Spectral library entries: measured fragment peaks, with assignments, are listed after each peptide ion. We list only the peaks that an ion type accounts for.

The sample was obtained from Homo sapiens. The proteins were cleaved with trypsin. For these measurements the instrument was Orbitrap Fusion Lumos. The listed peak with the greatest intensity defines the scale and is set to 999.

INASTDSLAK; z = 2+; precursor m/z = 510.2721
101.107	19	Imm-K
129.102	255	y1-H2O
130.088	41	y1-NH3
147.112	102	y1
200.138	95	a2
201.120	32	y2-NH3
211.107	190	b2-NH3
218.148	73	y2
228.134	613	b2
299.170	109	b3
418.265	82	y4
453.730	43	y9²⁺
533.291	73	y5
634.339	336	y6
721.371	506	y7
792.408	999	y8
802.393	50	b8
889.423	230	y9-NH3
906.452	765	y9
ID confidence: secure, 99%